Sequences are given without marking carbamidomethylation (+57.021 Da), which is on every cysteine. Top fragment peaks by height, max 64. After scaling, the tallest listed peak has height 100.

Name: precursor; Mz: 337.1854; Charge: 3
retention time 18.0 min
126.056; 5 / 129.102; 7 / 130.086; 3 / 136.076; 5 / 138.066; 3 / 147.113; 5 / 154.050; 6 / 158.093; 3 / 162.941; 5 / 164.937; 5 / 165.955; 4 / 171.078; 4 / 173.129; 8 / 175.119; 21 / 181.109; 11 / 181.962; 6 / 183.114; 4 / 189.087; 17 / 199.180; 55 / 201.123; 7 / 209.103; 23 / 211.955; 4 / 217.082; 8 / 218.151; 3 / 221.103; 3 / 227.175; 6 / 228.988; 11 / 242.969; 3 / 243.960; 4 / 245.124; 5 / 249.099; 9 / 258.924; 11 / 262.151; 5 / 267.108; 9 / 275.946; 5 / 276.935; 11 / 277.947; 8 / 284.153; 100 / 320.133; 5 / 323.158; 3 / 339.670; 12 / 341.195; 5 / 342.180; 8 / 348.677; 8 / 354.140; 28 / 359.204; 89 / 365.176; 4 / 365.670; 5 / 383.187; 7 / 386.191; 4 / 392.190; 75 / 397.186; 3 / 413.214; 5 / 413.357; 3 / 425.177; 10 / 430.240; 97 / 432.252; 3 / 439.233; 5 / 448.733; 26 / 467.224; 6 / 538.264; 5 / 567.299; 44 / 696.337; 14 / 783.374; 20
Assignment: IISEHAPSR, probability 99%
Mods: none
Elemental formula: C43H72N14O14
Monoisotopic mass: 1008.5352 Da
Precursor error: -0.9 ppm
Intensity explained: 82%
Backbone bonds with an ion: 8 of 8
Neutral mass: 1008.534 Da
Assignments: 158.093 (y1-NH3) | 173.129 (IS-CO internal) | 175.119 (y1) | 181.109 (HA-CO internal) | 183.114 (IS-H2O internal) | 189.087 (SE-CO internal) | 199.180 (a2) | 201.123 (IS internal) | 209.103 (HA internal) | 217.082 (SE internal) | 227.175 (b2) | 245.124 (y2-NH3) | 249.099 (EH-H2O internal) | 262.151 (y2) | 267.108 (EH internal) | 284.153 (y5^2) | 339.670 (y6-H2O^2) | 341.195 (y3-H2O) | 342.180 (y3-NH3) | 348.677 (y6^2) | 354.140 (SEH internal) | 359.204 (y3) | 383.187 (y7-H2O^2) | 392.190 (y7^2) | 413.214 (y4-NH3) | 425.177 (SEHA internal) | 430.240 (y4) | 448.733 (y8^2) | 467.224 (ISEH internal) | 567.299 (y5) | 696.337 (y6) | 783.374 (y7)

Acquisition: The sample: organism: Metallosphaera javensis; material: whole cells; treatment: none (host monoculture). Protease: trypsin. The measurements used Orbitrap Exploris 480 as the mass spectrometer and HCD for fragmentation.